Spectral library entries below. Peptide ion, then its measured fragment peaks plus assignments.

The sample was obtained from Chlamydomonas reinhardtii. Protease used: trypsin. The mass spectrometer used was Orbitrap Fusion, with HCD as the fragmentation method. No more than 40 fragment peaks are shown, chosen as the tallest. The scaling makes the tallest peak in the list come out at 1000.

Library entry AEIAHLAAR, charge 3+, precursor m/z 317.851
110.071;502 immonium H
120.081;158
129.102;79
130.086;71
147.113;71
155.081;132
157.134;67
158.092;120 y(1)-NH3
173.092;471 a(2)
173.479;317
173.484;1000
175.119;266 y(1)
181.108;149 int. AH-CO
192.076;89
197.128;159
201.087;86 b(2)
209.103;446 int. AH
215.139;235
223.155;147 int. HL-CO
229.129;91 y(2)-NH3
246.156;127 y(2)
251.150;120 int. HL
254.075;62
284.171;665 y(5)++
288.106;83
302.171;102
319.690;221 y(6)++
322.187;133 int. IAH
373.219;79
373.605;66
405.225;99
413.251;91 y(4)-NH3
419.152;67
430.277;840 y(4)
431.749;97 y(8)-H2O++
523.288;191
567.336;327 y(5)
638.373;335 y(6)
689.528;66
732.564;66
ID confidence: 99%

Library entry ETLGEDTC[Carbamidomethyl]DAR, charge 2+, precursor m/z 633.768
140.071;102
150.777;95
150.784;182
150.790;100
173.481;887
185.092;93
187.071;123 int. GE
203.102;89 a(2)
213.087;202 b(2)-H2O
214.620;81
231.097;85 b(2)
246.156;354 y(2)
275.311;94
280.165;141
287.149;89
300.155;86 int. LGE
326.170;198 b(3)-H2O
360.731;82
376.894;85
383.193;108 b(4)-H2O
453.173;94 y(8)-H2O++
518.721;131 y(9)++
535.277;86
537.775;80
616.977;80
622.261;275 y(5)
667.574;85
737.288;621 y(6)
829.196;80
866.330;203 y(7)
870.709;80
888.590;96
903.776;94
923.351;1000 y(8)
1036.436;246 y(9)
1119.396;87
1119.471;83 y(10)-H2O
1152.111;82
1169.075;85
1255.593;91
ID confidence: 99%